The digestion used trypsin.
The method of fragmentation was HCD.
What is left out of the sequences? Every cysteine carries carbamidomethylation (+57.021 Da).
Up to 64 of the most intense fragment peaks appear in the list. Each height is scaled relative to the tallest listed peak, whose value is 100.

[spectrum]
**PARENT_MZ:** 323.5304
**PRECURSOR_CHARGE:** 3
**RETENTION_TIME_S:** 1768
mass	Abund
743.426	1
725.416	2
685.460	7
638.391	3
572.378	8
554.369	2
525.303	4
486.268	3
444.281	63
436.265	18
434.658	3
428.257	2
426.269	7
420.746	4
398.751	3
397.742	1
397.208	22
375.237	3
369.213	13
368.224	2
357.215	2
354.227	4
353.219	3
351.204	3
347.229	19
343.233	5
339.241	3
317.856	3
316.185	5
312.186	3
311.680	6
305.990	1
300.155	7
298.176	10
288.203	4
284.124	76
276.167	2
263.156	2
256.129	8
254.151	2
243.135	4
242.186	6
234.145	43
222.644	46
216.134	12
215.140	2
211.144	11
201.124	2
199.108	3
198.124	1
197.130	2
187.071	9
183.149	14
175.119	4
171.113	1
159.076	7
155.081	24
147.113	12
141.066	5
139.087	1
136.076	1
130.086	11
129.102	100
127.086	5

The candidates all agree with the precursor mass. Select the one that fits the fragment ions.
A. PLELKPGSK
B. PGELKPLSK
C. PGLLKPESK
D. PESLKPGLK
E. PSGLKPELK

Option B, PGELKPLSK.

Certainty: almost certain
Marked peaks: 129.10 (y1-H2O); 284.12 (b3); 444.28 (y4); 222.64 (y4 2+); 234.15 (y2); 155.08 (b2); 397.21 (b4); 347.23 (y3); 436.27 (y8 2+); 183.15 (internal PL-CO); 369.21 (a4); 147.11 (y1); 216.13 (y2-H2O); 211.14 (internal PL); 130.09 (y1-NH3); 298.18 (internal PLS); 187.07 (internal GE); 256.13 (a3); 572.38 (y5); 300.16 (internal GEL); 426.27 (y4-H2O); 159.08 (internal GE-CO); 685.46 (y6); 242.19 (internal LK); 311.68 (b6 2+); 343.23 (y6 2+); 127.09 (a2); 525.30 (b5); 243.14 (internal EL); 317.86 (precursor-NH3 3+); 339.24 (internal LKP); 398.75 (y7-H2O 2+); 368.22 (b7 2+); 254.15 (b5-H2O 2+); 263.16 (b5 2+); 554.37 (y5-H2O); 215.14 (internal EL-CO); 201.12 (internal LS)